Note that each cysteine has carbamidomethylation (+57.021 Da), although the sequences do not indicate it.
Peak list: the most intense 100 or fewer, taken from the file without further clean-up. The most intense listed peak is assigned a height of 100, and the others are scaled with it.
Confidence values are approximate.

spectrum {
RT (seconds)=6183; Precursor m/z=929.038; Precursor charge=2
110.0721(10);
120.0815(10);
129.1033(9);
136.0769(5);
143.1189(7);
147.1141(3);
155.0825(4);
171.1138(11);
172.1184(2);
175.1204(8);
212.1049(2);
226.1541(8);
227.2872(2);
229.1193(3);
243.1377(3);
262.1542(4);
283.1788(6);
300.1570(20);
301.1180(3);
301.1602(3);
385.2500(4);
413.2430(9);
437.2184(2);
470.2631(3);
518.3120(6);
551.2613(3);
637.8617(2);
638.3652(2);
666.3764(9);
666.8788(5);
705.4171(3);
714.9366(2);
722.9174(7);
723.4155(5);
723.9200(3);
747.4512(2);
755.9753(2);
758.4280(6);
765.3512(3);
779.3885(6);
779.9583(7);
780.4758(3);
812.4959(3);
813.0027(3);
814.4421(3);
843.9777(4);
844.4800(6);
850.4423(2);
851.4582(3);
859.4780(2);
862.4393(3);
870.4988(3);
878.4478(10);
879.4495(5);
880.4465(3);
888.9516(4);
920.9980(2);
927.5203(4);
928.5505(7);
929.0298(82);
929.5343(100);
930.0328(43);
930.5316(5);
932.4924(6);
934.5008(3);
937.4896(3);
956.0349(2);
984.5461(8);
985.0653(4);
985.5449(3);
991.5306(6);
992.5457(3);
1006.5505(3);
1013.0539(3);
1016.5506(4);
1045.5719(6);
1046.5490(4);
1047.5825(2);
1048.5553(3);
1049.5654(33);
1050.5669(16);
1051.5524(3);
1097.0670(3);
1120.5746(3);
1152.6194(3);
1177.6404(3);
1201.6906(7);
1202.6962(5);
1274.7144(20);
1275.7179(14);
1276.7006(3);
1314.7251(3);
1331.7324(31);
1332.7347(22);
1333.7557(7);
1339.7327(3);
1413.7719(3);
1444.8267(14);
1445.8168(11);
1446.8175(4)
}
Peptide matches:
- GLEILGPKPTFWPVFR	probable, 90%
Mods: none
Formula: C92H137N21O20
Calculated monoisotopic mass: 1856.0349 Da
Explained intensity: 67%
Bond coverage: 9 of 15
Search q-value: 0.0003
Species: Homo sapiens
Stretches of unproven order: G1-L2, P7-K8, P9-T10, F11-W12, P13-F15
Assigned peaks: {"120.0815": "immonium F", "143.1189": "a2", "155.0825": "int(GP)", "171.1138": "b2", "172.1184": "b2 13C", "175.1204": "y1", "243.1377": "int(LE)", "283.1788": "int(GPK)", "300.1570": "b3", "301.1602": "b3 13C", "385.2500": "a4", "413.2430": "b4", "518.3120": "y4", "637.8617": "y10++", "638.3652": "y10++ 13C", "666.3764": "y11++", "666.8788": "y11++ 13C", "722.9174": "y12++", "723.4155": "y12++ 13C", "723.9200": "y12++ 13C2", "843.9777": "y14++", "844.4800": "y14++ 13C", "851.4582": "y6", "929.0298": "precursor++", "929.5343": "precursor++ 13C", "930.0328": "precursor++ 13C2", "930.5316": "precursor++ 13C3", "934.5008": "y7-H2O", "1049.5654": "y8", "1050.5669": "y8 13C", "1274.7144": "y10", "1275.7179": "y10 13C", "1314.7251": "y11-NH3", "1331.7324": "y11", "1332.7347": "y11 13C", "1444.8267": "y12"}

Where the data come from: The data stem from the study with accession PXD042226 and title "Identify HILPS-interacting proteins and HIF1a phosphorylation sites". Species of origin: Homo sapiens. Experimental condition: material: RNA pull-down eluate; treatment: bait: biotinylated sense HILPS RNA. Cleavage enzyme: trypsin. Fragmentation was carried out by HCD, with Q Exactive as the instrument.